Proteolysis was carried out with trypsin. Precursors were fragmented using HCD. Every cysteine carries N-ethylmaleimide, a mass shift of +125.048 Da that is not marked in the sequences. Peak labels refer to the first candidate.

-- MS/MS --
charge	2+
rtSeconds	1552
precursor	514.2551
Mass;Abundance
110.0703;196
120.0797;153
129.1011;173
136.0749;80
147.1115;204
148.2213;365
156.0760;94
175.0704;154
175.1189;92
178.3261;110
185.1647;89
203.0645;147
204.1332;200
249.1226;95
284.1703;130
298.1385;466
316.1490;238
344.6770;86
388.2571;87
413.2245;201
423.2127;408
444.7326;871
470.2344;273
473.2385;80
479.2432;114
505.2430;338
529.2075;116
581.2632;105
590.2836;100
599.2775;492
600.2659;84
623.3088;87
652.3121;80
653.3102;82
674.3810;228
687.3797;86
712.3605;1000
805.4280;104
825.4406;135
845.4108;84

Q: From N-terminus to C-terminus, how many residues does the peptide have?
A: A total of 9 residues.

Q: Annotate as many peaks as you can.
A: immonium H (110.0703) | y1-H2O (129.1011) | y1 (147.1115) | a2 (175.0704) | b2 (203.0645) | y2 (284.1703) | b3-H2O (298.1385) | b3 (316.1490) | y7^2+ (413.2245) | y4 (470.2344) | prec-H2O^2+ (505.2430) | y5-H2O (581.2632) | y5 (599.2775) | y6 (712.3605) | y7 (825.4406)

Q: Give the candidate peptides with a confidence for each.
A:
1) DSILEGEHK (prob. 99%)

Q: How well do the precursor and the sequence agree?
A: Calculated m/z 514.2564 implies an error of -2.5 ppm.

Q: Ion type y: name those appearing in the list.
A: y1, y2, y4, y5, y6 and y7.

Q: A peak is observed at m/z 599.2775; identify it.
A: m/z 599.2775 = y5; the last 5 residues (EGEHK), charge 1+.

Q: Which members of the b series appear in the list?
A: b2 and b3.